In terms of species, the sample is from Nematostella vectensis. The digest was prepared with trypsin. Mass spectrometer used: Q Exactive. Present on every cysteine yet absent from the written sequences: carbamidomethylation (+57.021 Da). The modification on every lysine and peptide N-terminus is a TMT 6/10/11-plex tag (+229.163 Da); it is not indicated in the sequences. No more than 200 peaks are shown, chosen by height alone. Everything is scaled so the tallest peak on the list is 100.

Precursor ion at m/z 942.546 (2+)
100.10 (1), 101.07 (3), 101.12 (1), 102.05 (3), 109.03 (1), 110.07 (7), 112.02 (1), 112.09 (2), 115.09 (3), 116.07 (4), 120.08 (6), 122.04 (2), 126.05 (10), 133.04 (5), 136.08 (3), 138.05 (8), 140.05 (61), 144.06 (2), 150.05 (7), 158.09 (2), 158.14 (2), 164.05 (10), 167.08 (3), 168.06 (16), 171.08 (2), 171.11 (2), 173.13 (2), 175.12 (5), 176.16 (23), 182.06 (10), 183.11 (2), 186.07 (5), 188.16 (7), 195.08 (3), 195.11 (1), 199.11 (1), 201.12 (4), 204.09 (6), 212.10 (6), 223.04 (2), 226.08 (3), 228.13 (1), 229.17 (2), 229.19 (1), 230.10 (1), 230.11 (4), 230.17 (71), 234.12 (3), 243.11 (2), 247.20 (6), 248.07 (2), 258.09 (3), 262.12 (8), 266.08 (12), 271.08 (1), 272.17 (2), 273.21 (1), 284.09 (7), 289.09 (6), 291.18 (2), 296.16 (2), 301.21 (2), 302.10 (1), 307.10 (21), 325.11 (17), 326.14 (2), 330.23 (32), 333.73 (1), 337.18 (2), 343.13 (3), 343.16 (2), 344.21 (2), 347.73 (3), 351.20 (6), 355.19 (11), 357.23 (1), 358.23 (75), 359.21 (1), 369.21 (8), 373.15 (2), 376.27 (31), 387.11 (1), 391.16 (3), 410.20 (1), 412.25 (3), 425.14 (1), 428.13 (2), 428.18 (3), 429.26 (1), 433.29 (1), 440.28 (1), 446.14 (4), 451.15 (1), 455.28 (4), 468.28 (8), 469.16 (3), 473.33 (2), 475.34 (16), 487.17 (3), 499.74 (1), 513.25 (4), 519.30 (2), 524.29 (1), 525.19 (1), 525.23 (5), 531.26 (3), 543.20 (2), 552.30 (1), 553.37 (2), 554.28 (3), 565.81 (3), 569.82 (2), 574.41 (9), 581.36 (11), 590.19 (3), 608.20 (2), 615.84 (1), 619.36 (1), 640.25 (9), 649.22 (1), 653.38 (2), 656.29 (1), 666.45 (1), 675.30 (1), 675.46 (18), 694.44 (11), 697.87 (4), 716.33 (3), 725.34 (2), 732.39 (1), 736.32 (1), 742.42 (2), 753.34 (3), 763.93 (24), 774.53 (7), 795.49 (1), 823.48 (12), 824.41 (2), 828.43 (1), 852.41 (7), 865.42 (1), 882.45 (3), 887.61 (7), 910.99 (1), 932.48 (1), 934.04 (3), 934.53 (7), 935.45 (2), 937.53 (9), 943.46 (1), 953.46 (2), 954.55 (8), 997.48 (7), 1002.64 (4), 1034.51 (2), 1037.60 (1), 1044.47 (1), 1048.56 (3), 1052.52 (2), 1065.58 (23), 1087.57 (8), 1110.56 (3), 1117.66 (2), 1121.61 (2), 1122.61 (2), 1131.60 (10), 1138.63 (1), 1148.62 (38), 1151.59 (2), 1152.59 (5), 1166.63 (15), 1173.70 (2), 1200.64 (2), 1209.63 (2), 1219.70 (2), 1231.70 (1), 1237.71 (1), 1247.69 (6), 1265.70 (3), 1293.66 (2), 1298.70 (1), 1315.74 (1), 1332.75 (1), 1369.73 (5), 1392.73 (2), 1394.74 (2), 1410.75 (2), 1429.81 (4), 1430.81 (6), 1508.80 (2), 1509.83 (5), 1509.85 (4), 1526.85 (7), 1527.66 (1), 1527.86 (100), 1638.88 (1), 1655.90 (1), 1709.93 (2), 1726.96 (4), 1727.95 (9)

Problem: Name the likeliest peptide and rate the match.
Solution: QPPTNDDLVTVVK 0.99

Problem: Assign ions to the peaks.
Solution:
101.07: immonium Q
230.17: intact tag
296.16: PPT internal
330.23: a1
358.23: b1
376.27: y1
410.20: PPTN internal
428.18: PTND internal
455.28: b2
475.34: y2
525.23: PPTND internal
543.20: PTNDD internal
574.41: y3
640.25: PPTNDD internal
653.38: b4
656.29: PTNDDL internal
675.46: y4
763.93: y12^2
774.53: y5
865.42: b6-17
882.45: b6
887.61: y6
997.48: b7
1002.64: y7
1110.56: b8
1117.66: y8
1209.63: b9
1231.70: y9
1293.66: b10-17
1332.75: y10
1429.81: y11
1430.81: y11 13C
1508.80: b12
1509.83: y12-17
1526.85: y12

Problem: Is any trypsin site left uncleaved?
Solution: No, none.

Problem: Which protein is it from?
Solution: Protein DEK (NEMVEDRAFT_v1g48067, A7SFQ3), residues 14 to 26.